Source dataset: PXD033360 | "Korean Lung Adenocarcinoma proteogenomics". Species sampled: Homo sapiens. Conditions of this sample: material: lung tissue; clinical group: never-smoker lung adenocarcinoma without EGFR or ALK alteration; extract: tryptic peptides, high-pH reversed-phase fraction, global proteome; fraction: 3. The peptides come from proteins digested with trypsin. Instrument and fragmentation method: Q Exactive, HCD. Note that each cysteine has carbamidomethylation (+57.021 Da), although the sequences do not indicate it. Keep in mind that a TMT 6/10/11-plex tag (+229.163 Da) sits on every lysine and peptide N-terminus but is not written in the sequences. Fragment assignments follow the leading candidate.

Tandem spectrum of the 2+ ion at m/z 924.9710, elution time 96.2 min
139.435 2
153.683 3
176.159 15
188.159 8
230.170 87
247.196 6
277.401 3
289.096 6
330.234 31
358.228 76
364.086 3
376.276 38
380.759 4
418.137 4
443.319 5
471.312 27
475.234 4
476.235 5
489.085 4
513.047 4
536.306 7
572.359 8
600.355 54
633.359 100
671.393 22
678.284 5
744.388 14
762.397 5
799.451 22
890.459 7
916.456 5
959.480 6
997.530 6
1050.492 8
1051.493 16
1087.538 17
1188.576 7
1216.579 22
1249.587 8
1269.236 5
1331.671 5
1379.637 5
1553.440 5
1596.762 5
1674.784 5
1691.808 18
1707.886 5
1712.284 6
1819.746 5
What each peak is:
mz,ion
376.276,y1
536.306,y2
633.359,y3
762.397,y4
890.459,y5
1050.492,y6
1249.587,y8
358.228,b1
471.312,b2
600.355,b3
671.393,b4
799.451,b5
959.480,b6
1087.538,b7
1216.579,b8
744.388,y4-H2O
330.234,a1
443.319,a2
572.359,a3
916.456,prec-NH3²⁺
289.096,internal-QC
418.137,internal-CQE
230.170,intact tag
Ranking:
1) QLEAQCQEPCK | very high
Modified residues: only the fixed ones | Formula: C71[13C]8H131N19[15N]2O25S2 | Calculated mass: 1847.9275 Da | Share of listed intensity explained: 78% | Bonds covered: 10 of 10 | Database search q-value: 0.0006 | From protein: Fibrinogen gamma chain (FGG, P02679) | Location: 156-166 | Protein's organism: Homo sapiens | Specificity: one end was not made by the enzyme | Residues the ladder does not order: none